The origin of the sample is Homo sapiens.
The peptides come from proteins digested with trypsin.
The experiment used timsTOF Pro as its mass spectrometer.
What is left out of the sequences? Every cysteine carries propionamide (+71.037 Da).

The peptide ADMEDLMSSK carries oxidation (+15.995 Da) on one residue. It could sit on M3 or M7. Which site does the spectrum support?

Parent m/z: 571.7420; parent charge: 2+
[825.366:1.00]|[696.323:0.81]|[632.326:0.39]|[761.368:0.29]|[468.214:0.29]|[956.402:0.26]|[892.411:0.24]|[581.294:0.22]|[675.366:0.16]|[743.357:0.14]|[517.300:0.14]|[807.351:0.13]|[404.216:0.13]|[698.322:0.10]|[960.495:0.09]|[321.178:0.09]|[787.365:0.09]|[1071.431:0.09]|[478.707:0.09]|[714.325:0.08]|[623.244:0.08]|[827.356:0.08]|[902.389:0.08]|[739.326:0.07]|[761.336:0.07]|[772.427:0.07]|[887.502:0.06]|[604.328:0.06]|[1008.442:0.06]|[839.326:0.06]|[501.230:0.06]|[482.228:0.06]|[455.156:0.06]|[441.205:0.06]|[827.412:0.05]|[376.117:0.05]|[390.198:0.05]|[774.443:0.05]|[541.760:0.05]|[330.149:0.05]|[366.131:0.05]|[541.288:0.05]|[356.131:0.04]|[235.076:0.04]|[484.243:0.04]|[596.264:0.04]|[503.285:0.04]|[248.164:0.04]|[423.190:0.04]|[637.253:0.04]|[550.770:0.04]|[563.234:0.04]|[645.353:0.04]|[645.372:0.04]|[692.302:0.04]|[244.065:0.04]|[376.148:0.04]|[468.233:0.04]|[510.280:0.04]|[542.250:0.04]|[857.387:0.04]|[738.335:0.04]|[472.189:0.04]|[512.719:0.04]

Modification site M7, peptide ADMEDLM(+15.99)SSK. With the modification on M7 there is a fit to y4 at 468.214, y6 at 696.323 and y7 at 825.366; with it on M3 there is not.

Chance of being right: 99%
Fragment ions: 235.076 is internal M(+15.99)S, 321.178 is y3, 376.117 is internal DME, 404.216 is y4-CH4SO, 468.214 is y4, 478.707 is y8++, 517.300 is y5-CH4SO, 563.234 is precursor-NH3++, 581.294 is y5, 632.326 is y6-CH4SO, 696.323 is y6, 761.368 is y7-CH4SO, 807.351 is y7-H2O, 825.366 is y7, 892.411 is y8-CH4SO, 956.402 is y8, 1071.431 is y9